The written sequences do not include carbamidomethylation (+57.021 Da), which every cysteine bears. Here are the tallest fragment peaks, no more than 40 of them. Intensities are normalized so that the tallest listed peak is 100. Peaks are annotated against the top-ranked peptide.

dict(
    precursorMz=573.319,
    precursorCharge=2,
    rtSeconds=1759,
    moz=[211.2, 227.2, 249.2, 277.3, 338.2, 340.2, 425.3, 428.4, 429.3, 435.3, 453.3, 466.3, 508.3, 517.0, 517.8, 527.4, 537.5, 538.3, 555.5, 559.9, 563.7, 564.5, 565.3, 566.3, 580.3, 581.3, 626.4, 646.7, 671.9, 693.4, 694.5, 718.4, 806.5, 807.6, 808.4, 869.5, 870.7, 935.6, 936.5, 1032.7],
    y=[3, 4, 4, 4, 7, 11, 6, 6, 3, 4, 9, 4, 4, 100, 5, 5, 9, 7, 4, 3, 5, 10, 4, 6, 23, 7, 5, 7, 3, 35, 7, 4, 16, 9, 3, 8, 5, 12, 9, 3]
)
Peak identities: 517.0 [y8(2+)], 693.4 [y5], 580.3 [y4], 806.5 [y6], 935.6 [y7], 340.2 [b3], 564.5 [parent-H2O(2+)], 936.5 [y7 iso1], 453.3 [b4], 807.6 [y6 iso1], 581.3 [y4 iso1], 694.5 [y5 iso1], 338.2 [y2], 425.3 [a4], 566.3 [b5], 466.3 [y3], 435.3 [b4-H2O], 211.2 [b2], 808.4 [b7], 1032.7 [y8]
ID: LPEILNQYR [high]
Theoretical neutral mass: 1144.6241 Da
Share of listed intensity explained: 74%
Bonds covered: 7 of 8
Order taken from the database: Y8-R9

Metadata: The origin of the sample is Eubacterium limosum. Recorded for this sample: strain: ATCC 8486; genome: CP019962.1; material: cells; treatment: gamma-butyrobetaine as growth substrate; dose: 50 mM; medium: defined anaerobic low salt medium. Enzyme: trypsin. Instrument = Orbitrap Fusion. The fragment scans are low resolution (about ±0.5 m/z).